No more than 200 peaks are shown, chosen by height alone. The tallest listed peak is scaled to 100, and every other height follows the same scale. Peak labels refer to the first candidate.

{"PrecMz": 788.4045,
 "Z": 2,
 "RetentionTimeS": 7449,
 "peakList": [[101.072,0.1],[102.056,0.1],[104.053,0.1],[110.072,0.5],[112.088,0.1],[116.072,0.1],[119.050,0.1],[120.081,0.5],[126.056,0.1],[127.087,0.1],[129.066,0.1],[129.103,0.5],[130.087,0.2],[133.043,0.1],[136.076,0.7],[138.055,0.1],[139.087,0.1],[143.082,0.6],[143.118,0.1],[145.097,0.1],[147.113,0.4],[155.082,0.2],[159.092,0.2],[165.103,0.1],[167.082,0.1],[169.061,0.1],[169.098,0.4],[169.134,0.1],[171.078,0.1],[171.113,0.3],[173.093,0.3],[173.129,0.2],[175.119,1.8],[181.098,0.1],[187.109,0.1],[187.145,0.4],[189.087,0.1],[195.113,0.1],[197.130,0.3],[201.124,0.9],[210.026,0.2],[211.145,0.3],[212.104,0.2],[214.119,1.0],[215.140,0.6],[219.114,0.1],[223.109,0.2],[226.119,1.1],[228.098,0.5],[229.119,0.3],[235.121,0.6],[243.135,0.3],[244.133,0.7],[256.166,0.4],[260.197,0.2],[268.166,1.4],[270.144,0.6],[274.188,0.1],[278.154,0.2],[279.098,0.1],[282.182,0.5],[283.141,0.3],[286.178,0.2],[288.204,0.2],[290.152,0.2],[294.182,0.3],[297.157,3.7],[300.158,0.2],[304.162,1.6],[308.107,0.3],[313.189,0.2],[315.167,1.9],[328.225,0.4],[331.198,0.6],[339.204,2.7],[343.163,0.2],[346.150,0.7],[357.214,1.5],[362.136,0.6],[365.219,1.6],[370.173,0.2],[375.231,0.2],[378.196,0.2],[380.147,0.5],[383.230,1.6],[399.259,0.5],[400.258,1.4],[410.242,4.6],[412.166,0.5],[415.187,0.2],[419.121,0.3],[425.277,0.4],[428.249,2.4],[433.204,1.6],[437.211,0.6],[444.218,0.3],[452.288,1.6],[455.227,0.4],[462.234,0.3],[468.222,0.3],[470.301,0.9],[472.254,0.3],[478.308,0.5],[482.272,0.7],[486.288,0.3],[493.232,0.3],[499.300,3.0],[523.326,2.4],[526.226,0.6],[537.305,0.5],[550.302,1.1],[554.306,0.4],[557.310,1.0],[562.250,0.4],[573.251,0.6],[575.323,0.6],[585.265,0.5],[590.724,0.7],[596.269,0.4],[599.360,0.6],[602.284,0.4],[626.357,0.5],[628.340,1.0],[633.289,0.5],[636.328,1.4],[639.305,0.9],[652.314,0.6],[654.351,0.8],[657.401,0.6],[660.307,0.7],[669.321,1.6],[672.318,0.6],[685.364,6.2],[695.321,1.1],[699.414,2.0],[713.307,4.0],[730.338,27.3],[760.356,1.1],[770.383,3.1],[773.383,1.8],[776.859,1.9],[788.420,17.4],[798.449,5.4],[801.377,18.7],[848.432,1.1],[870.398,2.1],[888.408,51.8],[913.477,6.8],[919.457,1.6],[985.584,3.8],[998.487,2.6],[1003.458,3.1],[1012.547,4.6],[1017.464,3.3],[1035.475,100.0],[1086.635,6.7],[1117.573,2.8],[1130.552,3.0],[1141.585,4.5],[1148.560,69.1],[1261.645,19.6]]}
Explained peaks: 1035.475 y9; 1148.560 y10; 888.408 y8; 730.338 y6; 1261.645 y11; 801.377 y7; 410.242 b5-18; 713.307 y6-17; 297.157 b4-18; 1017.464 y9-18; 1130.552 y10-18; 428.249 b5; 523.326 b6-18; 870.398 y8-18; 315.167 b4; 175.119 y1; 433.204 y3; 304.162 y2; 357.214 internal AATL; 268.166 internal ATL-18; 400.258 a5; 214.119 b3; 215.140 internal TL; 143.082 b2; 120.081 imm(F); 399.259 internal ATLL; 633.289 y5; 562.250 y4; 169.098 internal AP; 328.225 internal TLL; 187.145 internal TL-28; 173.093 internal AT; 197.130 internal TL-18; 155.082 internal AT-18; 286.178 internal ATL; 145.097 internal AT-28; 102.056 imm(E); 112.088 imm(R-17)
Hits:
* AAATLLFSAPAEEER [0.99]
Modifications: none | Matched intensity: 72% | Bond coverage: 13 of 14 | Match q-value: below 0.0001 | Neutral mass: 1574.794 Da

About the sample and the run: Organisms in this study: Homo sapiens and Toxoplasma gondii RH. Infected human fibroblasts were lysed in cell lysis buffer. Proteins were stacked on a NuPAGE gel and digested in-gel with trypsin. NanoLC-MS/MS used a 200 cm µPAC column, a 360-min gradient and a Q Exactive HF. Sample conditions: strain: RH AP2XII-1 mAID / AP2XI-2 mAID; material: infected human foreskin fibroblast cells; genotype: AP2XII-1 and AP2XI-2 conditional double knockdown (auxin-inducible degron); treatment: indole-3-acetic acid (AP2 depletion); time: 48 h; medium: DMEM with 10% fetal bovine serum. Enzyme used for proteolysis: trypsin. These spectra were measured on Q Exactive HF.